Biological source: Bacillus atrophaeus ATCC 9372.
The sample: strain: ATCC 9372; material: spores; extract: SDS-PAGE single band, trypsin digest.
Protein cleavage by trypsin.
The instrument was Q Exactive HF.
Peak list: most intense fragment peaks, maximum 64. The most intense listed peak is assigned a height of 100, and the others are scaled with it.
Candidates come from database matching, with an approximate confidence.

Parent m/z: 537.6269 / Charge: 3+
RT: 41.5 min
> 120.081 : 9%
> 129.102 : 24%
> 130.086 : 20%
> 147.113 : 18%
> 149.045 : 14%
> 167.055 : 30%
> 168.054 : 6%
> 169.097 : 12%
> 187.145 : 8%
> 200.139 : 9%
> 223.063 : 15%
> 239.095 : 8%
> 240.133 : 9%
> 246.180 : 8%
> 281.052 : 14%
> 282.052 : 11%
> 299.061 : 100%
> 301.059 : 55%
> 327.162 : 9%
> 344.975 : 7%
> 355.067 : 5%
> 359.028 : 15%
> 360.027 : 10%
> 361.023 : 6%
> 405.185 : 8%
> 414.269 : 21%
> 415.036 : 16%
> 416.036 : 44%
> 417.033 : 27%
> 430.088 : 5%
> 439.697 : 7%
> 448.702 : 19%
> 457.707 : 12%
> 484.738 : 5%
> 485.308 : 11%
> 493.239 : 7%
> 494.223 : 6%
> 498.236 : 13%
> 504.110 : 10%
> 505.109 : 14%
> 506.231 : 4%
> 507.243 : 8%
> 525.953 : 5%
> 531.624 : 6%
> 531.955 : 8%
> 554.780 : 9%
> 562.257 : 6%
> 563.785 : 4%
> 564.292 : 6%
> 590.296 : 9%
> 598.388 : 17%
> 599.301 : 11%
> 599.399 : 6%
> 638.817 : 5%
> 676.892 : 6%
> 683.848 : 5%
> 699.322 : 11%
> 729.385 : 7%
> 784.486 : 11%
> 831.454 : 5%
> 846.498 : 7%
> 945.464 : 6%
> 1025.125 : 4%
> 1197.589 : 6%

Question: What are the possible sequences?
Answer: EEFRHQSVIAPAVK
Confidence: high, 99%

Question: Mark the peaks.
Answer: y1 at 147.11, y2 at 246.18, y4 at 414.27, y5 at 485.31, y6 at 598.39, y8 at 784.49, y12 2+ at 676.89, b4 at 562.26, b5 at 699.32, b7 2+ at 457.71, b8 2+ at 507.24, b9 2+ at 563.79, b10 at 1197.59, b10 2+ at 599.30, y1-H2O at 129.10, y1-NH3 at 130.09, b6-H2O 2+ at 405.19, b7-H2O 2+ at 448.70, b8-H2O 2+ at 498.24, b9-H2O 2+ at 554.78, b10-H2O 2+ at 590.30, b11-H2O 2+ at 638.82, p-H2O 3+ at 531.62, p-NH3 3+ at 531.96, internal-APA at 240.13, imm(F) at 120.08, b9 2+ iso1 at 564.29

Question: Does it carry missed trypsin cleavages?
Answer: Yes, 1; the enzyme did not cut after R4.